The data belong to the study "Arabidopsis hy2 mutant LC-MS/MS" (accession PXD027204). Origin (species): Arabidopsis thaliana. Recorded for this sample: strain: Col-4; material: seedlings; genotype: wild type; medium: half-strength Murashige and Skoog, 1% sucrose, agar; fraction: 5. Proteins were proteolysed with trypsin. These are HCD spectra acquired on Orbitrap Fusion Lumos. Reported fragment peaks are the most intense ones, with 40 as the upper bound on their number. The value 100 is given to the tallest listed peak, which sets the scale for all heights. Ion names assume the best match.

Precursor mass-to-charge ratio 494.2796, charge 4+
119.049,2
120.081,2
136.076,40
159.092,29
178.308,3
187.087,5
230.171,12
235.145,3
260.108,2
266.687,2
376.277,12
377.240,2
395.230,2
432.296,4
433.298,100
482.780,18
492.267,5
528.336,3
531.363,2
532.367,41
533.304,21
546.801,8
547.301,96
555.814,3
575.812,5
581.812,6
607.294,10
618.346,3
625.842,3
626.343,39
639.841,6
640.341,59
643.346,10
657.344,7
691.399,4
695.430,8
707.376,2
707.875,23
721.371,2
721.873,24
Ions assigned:
120.081 → immonium F
136.076 → immonium Y
159.092 → immonium W
230.171 → cleaved tag
266.687 → y3^2
376.277 → y1
377.240 → b1
433.298 → y2
482.780 → b4^2
492.267 → b2
532.367 → y3
547.301 → b5^2
607.294 → b3
640.341 → b6^2
695.430 → y4
721.873 → b7^2
Ranked matches:
1. [+229.1629]-FDDK[+229.1629]EWYVGK[+229.1629] (prob. 99%)
PTMs: a TMT 6/10/11-plex tag on the N-terminus, a TMT 6/10/11-plex tag on K4 and a TMT 6/10/11-plex tag on K10
Elemental formula: C85[13C]12H143N16[15N]3O24
Precursor error: +1.3 ppm
Explained intensity: 73%
Bond coverage: 9 of 9
Observed mass: 1973.089 Da
Order taken from the database: none